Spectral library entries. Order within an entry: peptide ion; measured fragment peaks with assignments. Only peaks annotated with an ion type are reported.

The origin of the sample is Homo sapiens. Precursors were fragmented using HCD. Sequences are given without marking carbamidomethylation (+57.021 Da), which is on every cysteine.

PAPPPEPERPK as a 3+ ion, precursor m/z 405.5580
129.102 3 y1-H2O
141.102 24 a2
169.097 22 b2
195.113 7 internal PP
227.103 10 internal PE
266.150 8 b3
313.685 44 y5++
324.156 5 internal PPE
349.526 12 y9+++
349.861 12 y9+++ iso1
363.203 93 b4
383.204 6 internal PER
400.267 5 y3
421.209 20 internal PPPE
426.733 7 y7++
460.258 5 b5
466.254 4 y8-H2O++
475.259 36 y8++
514.782 6 y9-H2O++
523.786 25 y9++
529.311 9 y4
589.297 4 b6
609.334 3 y5-NH3
626.363 100 y5
737.393 9 y6-H2O
755.408 5 y6
852.459 13 y7
949.512 5 y8
Chance of being right: 99%

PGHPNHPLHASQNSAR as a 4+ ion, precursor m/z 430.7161
110.072 100 Imm-H
175.119 17 y1
195.087 22 internal GH
235.119 11 internal HP
246.156 7 y2
292.140 21 b3
320.649 6 b6++
329.836 7 b9+++
333.188 24 y3
349.161 6 internal HPN
427.200 6 y8-NH3++
435.714 20 y8++
447.231 39 y4
494.249 5 b9++
494.752 6 b9++ iso1
529.766 5 b10++
540.782 13 y10++
558.263 15 y5-NH3
564.281 5 b11-H2O++
575.291 17 y5
640.294 18 b6
645.296 6 y6-NH3
662.322 25 y6
714.855 7 y13++
716.337 7 y7-NH3
733.361 22 y7
870.420 14 y8
1080.547 11 y10
Chance of being right: 99%

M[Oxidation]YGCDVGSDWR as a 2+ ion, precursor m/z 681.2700
133.043 5 Imm-C(cam)
136.076 37 Imm-Y
159.093 5 Imm-W
175.119 30 y1
247.108 14 b2-CH4SO
283.111 55 a2
304.127 5 b3-CH4SO
311.106 16 b2
344.171 4 y2-NH3
361.198 100 y2
368.125 4 b3
375.131 5 internal CDV
476.224 5 y3
563.258 5 y4
620.280 33 y5
719.342 28 y6
834.370 14 y7
1051.425 31 y9
1214.484 7 y10
Chance of being right: 90%

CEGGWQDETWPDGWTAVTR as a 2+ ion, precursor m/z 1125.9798
159.092 17 Imm-W
175.119 2 y1
244.109 1 internal GW
276.166 11 y2
301.130 2 internal GGW
315.148 2 internal WQ
355.122 2 internal QDE-H2O
373.137 2 internal QDE
375.235 6 y3
446.273 7 y4
547.318 11 y5
701.235 12 b6-NH3
790.424 18 y7
816.262 8 b7-NH3
905.449 3 y8
945.306 2 b8-NH3
1002.500 100 y9
1188.579 24 y10
1289.622 17 y11
1418.665 7 y12
1533.693 16 y13
1661.746 3 y14
Chance of being right: 99%

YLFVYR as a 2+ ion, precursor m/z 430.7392
120.082 14 Imm-F
136.076 93 Imm-Y
158.093 3 y1-NH3
175.120 16 y1
219.150 4 internal FV-CO
247.145 3 internal FV
249.161 53 a2
277.156 9 b2
321.157 13 y2-NH3
338.184 11 y2
437.255 14 y3
584.322 100 y4
697.405 22 y5
Chance of being right: 99%